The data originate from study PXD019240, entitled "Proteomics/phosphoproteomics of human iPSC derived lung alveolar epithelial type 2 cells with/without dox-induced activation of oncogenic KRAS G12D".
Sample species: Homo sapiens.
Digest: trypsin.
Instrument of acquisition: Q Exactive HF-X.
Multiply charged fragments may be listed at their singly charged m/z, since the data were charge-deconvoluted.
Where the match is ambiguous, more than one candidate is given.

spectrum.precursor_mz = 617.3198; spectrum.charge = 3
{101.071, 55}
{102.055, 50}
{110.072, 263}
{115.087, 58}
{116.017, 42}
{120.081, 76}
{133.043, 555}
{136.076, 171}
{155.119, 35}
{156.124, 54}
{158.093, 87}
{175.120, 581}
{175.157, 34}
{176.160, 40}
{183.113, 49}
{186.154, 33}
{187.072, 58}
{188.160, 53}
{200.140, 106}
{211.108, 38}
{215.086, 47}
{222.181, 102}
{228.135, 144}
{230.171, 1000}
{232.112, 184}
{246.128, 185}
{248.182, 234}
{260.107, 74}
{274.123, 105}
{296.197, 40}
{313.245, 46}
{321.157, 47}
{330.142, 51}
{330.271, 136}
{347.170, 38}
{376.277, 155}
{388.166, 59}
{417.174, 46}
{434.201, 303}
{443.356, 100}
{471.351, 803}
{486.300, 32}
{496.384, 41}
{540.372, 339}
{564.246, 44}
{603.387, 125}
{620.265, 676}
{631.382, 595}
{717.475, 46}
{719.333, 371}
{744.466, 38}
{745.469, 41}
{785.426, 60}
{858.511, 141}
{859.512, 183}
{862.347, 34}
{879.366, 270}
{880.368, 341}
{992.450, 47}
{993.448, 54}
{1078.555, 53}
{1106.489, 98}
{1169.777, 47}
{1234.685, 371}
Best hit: K[TMT6plex]LC[Carbamidomethyl]LNIC[Carbamidomethyl]VGESGDR
Assignment confidence: 0.90
Competing matches: [TMT6plex]-KLC[Carbamidomethyl]LNIC[Carbamidomethyl]VGESGDR, probability 0.10
The fragments leave the site open.
Modifications: a TMT 6/10/11-plex tag on K1, carbamidomethylation on C3 and carbamidomethylation on C7; Molecular formula: C73[13C]4H133N22[15N]O25S2; Precursor error: -0.7 ppm; Taxon: Homo sapiens; Residues whose order the peaks leave open: K1-L2, G9-E10, G12-D13
Ions assigned (best match): Imm-E = 102.055 | Imm-C(cam) = 133.043 | y1-NH3 = 158.093 | y1 = 175.120 | internal GE = 187.072 | internal LN-CO = 200.140 | internal LN = 228.135 | intact tag = 230.171 | internal C[Carbamidomethyl]V-CO = 232.112 | internal LC[Carbamidomethyl]-CO = 246.128 | internal C[Carbamidomethyl]V = 260.107 | internal LC[Carbamidomethyl] = 274.123 | y3-NH3 = 330.142 | a1 = 330.271 | y3 = 347.170 | internal C[Carbamidomethyl]LN = 388.166 | y4-NH3 = 417.174 | y4 = 434.201 | a2 = 443.356 | b2 = 471.351 | b6++ = 486.300 | a3 = 603.387 | y6 = 620.265 | b3 = 631.382 | y7 = 719.333 | b4 = 744.466 | b5 = 858.511 | y8 = 879.366 | y9 = 992.450 | y9 13C = 993.448 | y10 = 1106.489